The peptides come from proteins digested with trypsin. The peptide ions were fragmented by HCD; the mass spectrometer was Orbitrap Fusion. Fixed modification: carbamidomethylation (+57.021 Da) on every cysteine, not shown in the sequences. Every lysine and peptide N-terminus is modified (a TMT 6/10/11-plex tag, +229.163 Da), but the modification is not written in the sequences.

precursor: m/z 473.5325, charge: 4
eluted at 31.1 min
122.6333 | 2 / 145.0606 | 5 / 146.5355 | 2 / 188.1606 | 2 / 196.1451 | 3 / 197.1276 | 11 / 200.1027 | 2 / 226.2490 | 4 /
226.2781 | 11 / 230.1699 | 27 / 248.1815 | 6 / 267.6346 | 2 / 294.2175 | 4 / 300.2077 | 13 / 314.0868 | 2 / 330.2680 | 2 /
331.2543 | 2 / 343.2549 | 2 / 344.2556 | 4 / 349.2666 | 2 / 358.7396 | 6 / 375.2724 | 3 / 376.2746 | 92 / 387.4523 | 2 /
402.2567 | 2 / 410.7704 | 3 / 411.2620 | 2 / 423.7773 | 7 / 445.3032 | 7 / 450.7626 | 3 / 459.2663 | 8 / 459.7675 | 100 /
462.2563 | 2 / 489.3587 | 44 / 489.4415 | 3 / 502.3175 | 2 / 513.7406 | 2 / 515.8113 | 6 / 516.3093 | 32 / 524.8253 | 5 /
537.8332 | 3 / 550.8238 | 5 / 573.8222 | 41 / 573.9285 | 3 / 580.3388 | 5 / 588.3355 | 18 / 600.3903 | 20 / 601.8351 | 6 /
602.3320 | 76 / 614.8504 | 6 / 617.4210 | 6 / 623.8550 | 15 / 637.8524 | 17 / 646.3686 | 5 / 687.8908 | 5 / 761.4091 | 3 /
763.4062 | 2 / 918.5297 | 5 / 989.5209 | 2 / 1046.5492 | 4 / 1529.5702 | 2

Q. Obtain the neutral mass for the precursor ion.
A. 1890.101 Da, calculated as (m/z − 1.00728) × 4.

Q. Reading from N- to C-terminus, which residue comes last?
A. Lysine (K)

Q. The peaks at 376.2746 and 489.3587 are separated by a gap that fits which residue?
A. The peaks are 113.0841 apart, matching leucine or isoleucine (L/I) with residue mass 113.0841.

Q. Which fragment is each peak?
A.
y1 +K	376.2746
y2 +L	489.3587
y3 +Q	617.4210
b1^2 +K	294.2175
b6^2	602.3320
b7^2 +A	637.8524
y3-NH3	600.3903
internal AQ	200.1027
whole tag	230.1699

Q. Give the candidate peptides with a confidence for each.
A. KQEEETAQLK (confident, 99%)